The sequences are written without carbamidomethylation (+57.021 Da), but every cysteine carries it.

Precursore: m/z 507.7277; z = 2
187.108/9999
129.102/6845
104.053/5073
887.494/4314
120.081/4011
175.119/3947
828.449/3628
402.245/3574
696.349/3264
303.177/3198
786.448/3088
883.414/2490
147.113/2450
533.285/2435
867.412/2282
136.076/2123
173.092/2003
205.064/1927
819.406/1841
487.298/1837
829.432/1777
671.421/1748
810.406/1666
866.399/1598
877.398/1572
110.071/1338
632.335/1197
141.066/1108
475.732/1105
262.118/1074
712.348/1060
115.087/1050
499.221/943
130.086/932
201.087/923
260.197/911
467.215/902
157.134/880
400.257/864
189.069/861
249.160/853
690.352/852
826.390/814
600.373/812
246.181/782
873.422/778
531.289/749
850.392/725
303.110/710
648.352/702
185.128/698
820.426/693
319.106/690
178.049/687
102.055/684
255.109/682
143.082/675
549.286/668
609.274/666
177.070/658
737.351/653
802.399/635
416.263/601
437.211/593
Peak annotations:
y1 175.119
y2 303.177
y3 402.245
y4 533.285
y5 696.349
y7 867.412
b2 205.064
b3 319.106
y7-NH3 850.392
b2-CH4SO 141.066
b3-CH4SO 255.109
a2 177.070
precursor-CH4SO 2+ 475.732
imm M 104.053
imm Y 136.076
Possible sequences:
#1 M[Oxidation]GNYMVQR (0.98)
Modifications: oxidation on M1 | Formula: C41H67N13O13S2 | Calculated mass: 1013.4423 Da | Explained intensity: 30% | Bond coverage: 7 of 7 | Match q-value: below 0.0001 | Stretches of unproven order: none
Probable co-eluting peptide: KTDAIAGALR, 2+, precursor 508.30. Ions: y4 416.263, y5 487.298, y7 671.421, y8 786.448, y9 887.494

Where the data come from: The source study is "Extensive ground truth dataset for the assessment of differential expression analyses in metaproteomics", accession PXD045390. The digestion used trypsin. For these measurements the instrument was Orbitrap Exploris 480 and fragmentation was done by HCD.